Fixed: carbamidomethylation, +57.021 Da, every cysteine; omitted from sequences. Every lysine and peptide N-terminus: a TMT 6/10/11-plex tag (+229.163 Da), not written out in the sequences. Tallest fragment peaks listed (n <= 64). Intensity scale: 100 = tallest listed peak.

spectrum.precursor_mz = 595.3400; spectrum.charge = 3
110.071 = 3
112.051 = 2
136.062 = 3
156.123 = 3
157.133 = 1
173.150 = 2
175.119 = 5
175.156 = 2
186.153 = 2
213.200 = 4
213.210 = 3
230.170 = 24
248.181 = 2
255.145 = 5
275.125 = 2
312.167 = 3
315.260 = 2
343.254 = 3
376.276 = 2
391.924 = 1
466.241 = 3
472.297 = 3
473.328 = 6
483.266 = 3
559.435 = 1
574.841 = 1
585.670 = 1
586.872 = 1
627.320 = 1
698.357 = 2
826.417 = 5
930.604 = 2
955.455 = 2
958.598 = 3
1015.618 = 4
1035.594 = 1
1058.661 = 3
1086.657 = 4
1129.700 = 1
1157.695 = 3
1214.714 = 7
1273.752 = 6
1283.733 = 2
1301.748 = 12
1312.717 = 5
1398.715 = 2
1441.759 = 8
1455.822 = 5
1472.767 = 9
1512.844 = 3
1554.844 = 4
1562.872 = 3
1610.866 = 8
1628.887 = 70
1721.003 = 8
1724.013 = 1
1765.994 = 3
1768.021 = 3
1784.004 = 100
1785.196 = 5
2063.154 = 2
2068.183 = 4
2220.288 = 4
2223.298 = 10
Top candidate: LEKEGAAGSPGGPR - 99%
PTMs: only the fixed ones; Monoisotopic mass: 1782.9994 Da; Intensity explained: 56%; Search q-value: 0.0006; Protein's organism: Homo sapiens; Measured neutral mass: 1782.998 Da; Residues whose order the peaks leave open: P10-G11
Explained peaks:
175.119	y1
483.266	y5
627.320	y7
698.357	y8
826.417	y10
955.455	y11
1312.717	y12
1441.759	y13
343.254	b1
472.297	b2
958.598	b4
1015.618	b5
1086.657	b6
1157.695	b7
1214.714	b8
1301.748	b9
1455.822	b11
1512.844	b12
255.145	y2-NH3
312.167	y3-NH3
466.241	y5-NH3
1283.733	b9-H2O
315.260	a1
930.604	a4
1058.661	a6
1129.700	a7
1273.752	a9
1784.004	precursor
230.170	tag ion

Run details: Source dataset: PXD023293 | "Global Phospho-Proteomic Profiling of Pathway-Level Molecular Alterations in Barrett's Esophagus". Organism of origin: Homo sapiens. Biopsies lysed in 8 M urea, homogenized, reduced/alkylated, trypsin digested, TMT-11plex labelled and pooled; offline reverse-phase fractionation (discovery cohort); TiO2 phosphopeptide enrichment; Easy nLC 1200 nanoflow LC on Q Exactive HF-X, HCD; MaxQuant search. Sample conditions: material: esophageal biopsy; multiplexed: Barrett's esophagus, paired adjacent normal and non-Barrett's control biopsies. Digestion was done with trypsin. The measurements were made on Q Exactive HF-X. Processing: isotope clusters collapsed and converted to charge 1; other peaks left as measured.